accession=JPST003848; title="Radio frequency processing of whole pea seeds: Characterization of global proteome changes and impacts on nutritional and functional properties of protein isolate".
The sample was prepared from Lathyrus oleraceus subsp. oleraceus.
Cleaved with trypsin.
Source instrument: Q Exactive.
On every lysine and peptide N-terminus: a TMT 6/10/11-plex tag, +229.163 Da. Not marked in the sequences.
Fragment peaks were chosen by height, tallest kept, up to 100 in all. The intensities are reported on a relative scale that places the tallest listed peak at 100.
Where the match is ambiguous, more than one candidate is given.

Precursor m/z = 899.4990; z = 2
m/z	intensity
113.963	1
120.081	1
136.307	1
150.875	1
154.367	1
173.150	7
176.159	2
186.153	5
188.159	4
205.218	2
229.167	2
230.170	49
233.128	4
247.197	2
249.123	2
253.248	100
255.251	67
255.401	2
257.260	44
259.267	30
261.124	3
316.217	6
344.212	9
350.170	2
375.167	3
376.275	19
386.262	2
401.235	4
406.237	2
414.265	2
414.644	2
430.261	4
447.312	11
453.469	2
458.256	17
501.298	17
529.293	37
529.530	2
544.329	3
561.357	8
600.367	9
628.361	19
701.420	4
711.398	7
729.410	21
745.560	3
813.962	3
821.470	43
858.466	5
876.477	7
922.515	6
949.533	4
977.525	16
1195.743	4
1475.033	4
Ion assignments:
m/z 230.170: whole tag
m/z 821.470: y5
m/z 529.293: b4
m/z 729.410: b6
m/z 628.361: b5
m/z 376.275: y1
m/z 501.298: a4
m/z 458.256: b3
m/z 977.525: b8
m/z 447.312: y2
m/z 600.367: a5
m/z 344.212: b1
m/z 561.357: y3
m/z 876.477: b7
m/z 711.398: b6-H2O
m/z 922.515: y6
m/z 316.217: a1
m/z 858.466: b7-H2O
m/z 949.533: a8
m/z 430.261: a3
m/z 401.235: b2
m/z 544.329: y3-NH3
m/z 375.167: PYN internal
m/z 350.170: TFT internal
m/z 120.081: imm. F
Possible identities:
1) NGGAVTFTPYNAK (almost certain)
Precursor mass error: +0.4 ppm
Share of listed intensity explained: 52%
Bond coverage: 11 of 12
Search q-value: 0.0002
Neutral mass: 1796.983 Da
Order not fixed by the main ion series: P9-Y10